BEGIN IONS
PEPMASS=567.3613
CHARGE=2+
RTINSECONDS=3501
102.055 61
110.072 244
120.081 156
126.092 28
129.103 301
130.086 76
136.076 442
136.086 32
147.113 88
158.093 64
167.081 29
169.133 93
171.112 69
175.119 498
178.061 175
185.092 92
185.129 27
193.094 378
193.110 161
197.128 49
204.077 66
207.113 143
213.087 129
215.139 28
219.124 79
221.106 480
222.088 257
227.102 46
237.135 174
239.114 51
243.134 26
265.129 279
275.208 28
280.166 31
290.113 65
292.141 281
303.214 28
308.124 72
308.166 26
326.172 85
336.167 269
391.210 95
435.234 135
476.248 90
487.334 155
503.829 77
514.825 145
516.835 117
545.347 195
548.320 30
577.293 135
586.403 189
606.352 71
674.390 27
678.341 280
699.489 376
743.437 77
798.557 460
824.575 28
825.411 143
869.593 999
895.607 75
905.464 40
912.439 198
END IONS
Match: [+26.0157]-THAVLVALKR (confidence 85%)
Calculated mass: 1132.7081 Da
Error: -0.0 ppm
Share of listed intensity explained: 41%
Bonds covered: 8 of 9
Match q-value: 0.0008
Protein: Proteasome subunit alpha type-1 (PSMA1, P25786)
Taxon: Homo sapiens
Neutral mass: 1132.708 Da
Residues the ladder does not order: A7-L8
Explained peaks: 175.119 (y1), 303.214 (y2), 487.334 (y4), 586.403 (y5), 699.489 (y6), 798.557 (y7), 869.593 (y8), 503.829 (y9(2+)), 265.129 (b2), 336.167 (b3), 435.234 (b4), 548.320 (b5), 158.093 (y1-NH3), 237.135 (a2), 171.112 (int AV), 185.129 (int AL), 110.072 (immonium H)

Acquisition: The sample was prepared from Homo sapiens. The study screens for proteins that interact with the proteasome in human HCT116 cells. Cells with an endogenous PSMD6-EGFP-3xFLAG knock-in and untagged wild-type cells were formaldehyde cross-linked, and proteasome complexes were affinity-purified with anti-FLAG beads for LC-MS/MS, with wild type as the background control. Formaldehyde cross-linking, lysis with bortezomib, anti-FLAG agarose pull-down, 3xFLAG peptide elution, decrosslinking in LDS buffer, short SDS-PAGE, in-gel trypsin digestion, LC-MS/MS on Q Exactive. Experimental condition: strain: HCT116; material: cells; genotype: PSMD6-EGFP-3xFLAG knock-in (homozygous); treatment: formaldehyde cross-linking 0.2%; extract: anti-FLAG pull-down, FLAG peptide elution. Enzyme used for proteolysis: trypsin. Measured on Q Exactive (HCD).